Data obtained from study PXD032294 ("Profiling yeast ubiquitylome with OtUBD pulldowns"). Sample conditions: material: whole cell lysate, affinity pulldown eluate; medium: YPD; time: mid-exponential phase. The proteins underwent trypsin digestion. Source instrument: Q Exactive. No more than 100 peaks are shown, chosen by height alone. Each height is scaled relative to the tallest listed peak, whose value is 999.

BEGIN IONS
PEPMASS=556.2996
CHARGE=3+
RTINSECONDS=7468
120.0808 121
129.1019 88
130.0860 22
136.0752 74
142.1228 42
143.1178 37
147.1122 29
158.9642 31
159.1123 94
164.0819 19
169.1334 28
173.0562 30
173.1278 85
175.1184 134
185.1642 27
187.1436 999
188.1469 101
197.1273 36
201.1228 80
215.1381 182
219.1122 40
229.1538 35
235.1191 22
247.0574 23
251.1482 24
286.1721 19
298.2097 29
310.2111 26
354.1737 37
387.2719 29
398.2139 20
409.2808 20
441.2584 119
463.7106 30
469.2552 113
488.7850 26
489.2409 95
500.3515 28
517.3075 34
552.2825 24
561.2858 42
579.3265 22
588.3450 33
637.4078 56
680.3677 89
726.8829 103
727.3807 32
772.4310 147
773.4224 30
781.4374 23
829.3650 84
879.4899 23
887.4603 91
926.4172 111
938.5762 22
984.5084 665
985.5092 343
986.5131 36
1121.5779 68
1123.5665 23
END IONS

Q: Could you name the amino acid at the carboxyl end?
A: R, arginine.

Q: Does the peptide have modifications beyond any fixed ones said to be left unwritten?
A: No modification to report.

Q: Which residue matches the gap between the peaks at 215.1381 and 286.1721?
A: The residue mass of alanine (A) is 71.0371, which matches the gap of 71.0340.

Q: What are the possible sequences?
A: TIAFIHPDLGIGGAER
P(correct): 99%
Close rivals: none close

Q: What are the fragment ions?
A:
m/z 120.0808: immonium F
m/z 175.1184: y1
m/z 187.1436: a2
m/z 188.1469: a2 isotope
m/z 197.1273: b2-H2O
m/z 215.1381: b2
m/z 219.1122: int AF
m/z 235.1191: int HP
m/z 251.1482: int IH
m/z 286.1721: b3
m/z 469.2552: int AFIH
m/z 489.2409: y5
m/z 552.2825: y11-H2O++
m/z 561.2858: y11++
m/z 726.8829: y14++
m/z 727.3807: y14++ isotope
m/z 772.4310: y8
m/z 887.4603: y9
m/z 984.5084: y10
m/z 985.5092: y10 isotope
m/z 986.5131: y10 2nd isotope
m/z 1121.5779: y11
Apparently also in the isolation window: SVPC[+45.9877]TGFLSR, 2+, precursor 556.77. Ions: y5 579.3265, y6 680.3677, y7 829.3650, y8 926.4172